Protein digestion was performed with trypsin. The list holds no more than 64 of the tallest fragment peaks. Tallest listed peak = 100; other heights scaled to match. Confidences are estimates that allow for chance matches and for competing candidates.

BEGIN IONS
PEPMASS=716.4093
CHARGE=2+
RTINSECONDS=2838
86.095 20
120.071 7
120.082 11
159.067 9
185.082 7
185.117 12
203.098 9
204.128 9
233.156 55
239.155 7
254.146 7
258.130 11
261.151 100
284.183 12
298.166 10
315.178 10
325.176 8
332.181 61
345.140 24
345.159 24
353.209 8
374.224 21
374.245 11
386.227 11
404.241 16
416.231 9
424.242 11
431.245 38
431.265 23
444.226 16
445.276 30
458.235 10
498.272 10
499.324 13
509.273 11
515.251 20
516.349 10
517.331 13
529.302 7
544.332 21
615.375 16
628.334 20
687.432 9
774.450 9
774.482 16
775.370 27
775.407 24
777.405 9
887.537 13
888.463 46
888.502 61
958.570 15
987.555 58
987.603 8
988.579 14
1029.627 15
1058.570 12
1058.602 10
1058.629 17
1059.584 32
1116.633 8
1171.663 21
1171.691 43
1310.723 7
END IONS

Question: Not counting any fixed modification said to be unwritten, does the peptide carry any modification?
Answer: Yes (carbamidomethylation on C7).

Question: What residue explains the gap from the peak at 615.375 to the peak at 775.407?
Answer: Gap: 160.032 | Match: cysteine (C) with carbamidomethylation | Residue mass: 160.031

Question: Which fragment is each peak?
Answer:
ion	m/z
y4	431.265
y6	615.375
y7	775.407
y9	987.555
y10	1058.602
y11	1171.691
b3	374.245
b4	445.276
b8	888.502
internal LC[Carbamidomethyl]A	345.159
internal AVLC[Carbamidomethyl]	444.226
imm. L/I	86.095
imm. F	120.082

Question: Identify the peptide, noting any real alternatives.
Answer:
#1 LFLAVLC[Carbamidomethyl]ALVGQK 99%

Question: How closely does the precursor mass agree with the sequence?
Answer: Calculation gives m/z 716.4232, hence an error of -19.5 ppm.